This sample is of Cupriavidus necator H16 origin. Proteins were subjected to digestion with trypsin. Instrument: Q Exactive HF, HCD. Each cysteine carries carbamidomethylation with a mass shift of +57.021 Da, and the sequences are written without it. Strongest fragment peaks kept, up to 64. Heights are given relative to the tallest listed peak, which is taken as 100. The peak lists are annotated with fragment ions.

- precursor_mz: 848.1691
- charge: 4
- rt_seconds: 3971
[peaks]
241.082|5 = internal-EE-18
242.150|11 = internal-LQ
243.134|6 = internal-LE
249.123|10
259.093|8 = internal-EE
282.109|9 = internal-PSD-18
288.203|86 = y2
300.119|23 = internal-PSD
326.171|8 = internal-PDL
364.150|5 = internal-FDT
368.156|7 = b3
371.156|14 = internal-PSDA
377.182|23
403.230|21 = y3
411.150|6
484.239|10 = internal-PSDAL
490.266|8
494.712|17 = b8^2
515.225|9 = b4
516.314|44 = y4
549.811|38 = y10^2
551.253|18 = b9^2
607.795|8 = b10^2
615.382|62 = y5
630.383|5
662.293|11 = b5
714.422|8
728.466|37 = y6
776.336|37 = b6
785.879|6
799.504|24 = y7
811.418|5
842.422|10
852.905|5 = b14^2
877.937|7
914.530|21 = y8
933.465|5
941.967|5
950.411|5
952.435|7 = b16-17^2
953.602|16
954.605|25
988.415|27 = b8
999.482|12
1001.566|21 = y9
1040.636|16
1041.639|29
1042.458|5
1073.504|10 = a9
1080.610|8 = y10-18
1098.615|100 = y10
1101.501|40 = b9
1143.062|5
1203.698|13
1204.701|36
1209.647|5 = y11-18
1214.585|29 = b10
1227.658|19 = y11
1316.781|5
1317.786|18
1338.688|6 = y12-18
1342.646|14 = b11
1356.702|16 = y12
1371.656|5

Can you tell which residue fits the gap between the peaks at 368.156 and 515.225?
Spacing 147.069 -> phenylalanine (F), residue mass 147.068.

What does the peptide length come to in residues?
Residues: 29.

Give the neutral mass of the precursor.
3388.647 Da; that is (m/z − 1.00728) times 4.

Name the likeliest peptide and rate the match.
TEHFFNPDLLQSQFDTLEEPSDALVLDIR (0.99)
Likely also present: TFQLYSPLIAAIEVK (2+), giving 249.123 -> b2 | 377.182 -> b3 | 490.266 -> b4 | 630.383 -> y6 | 953.602 -> y9 | 1040.636 -> y10 | 1203.698 -> y11 | 1316.781 -> y12